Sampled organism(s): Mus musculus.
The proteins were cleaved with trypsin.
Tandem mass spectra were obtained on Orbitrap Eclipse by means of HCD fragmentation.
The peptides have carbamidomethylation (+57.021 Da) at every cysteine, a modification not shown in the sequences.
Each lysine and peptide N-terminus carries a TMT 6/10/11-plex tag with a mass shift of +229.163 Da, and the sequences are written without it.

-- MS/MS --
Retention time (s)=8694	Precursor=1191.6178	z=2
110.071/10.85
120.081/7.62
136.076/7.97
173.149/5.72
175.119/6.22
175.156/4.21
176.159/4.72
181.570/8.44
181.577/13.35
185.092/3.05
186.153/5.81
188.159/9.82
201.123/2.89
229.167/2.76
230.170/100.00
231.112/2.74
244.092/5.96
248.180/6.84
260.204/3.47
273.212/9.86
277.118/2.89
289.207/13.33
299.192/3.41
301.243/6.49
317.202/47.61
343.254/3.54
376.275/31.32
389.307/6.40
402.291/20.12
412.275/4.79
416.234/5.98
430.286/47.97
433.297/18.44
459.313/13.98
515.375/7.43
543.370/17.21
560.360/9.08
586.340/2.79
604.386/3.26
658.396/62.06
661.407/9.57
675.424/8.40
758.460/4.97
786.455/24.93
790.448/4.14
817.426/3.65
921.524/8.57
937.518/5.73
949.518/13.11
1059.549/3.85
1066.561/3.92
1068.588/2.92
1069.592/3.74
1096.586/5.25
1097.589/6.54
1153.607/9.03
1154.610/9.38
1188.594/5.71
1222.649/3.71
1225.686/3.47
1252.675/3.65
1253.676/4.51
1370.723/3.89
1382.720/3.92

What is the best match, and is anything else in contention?
SLIDQYFGVEFETTM[+15.9949]K
Confidence: high
Not ruled out: -

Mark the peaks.
230.170 -> whole tag, 658.396 -> b4, 430.286 -> b2, 317.202 -> b1, 376.275 -> y1, 786.455 -> b5, 402.291 -> a2, 543.370 -> b3, 459.313 -> y2-CH4SO, 289.207 -> a1, 949.518 -> b6, 661.407 -> y4-CH4SO, 1154.610 -> b8 iso1, 560.360 -> y3-CH4SO, 1153.607 -> b8, 921.524 -> a6, 136.076 -> immonium Y, 120.081 -> immonium F, 515.375 -> a3, 1097.589 -> b7 iso1, 244.092 -> internal-DQ, 937.518 -> y6-CH4SO, 1096.586 -> b7, 758.460 -> a5, 412.275 -> b2-H2O, 1253.676 -> b9 iso1, 790.448 -> y5-CH4SO, 1066.561 -> y7-CH4SO, 1069.592 -> a7 iso1, 1222.649 -> y9-CH4SO, 1252.675 -> b9, 1068.588 -> a7, 277.118 -> internal-EF

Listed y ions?
y1.

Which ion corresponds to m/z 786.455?
At m/z 786.455: b5, corresponding to the first 5 residues (SLIDQ), charge 1+.

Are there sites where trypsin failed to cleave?
It has none.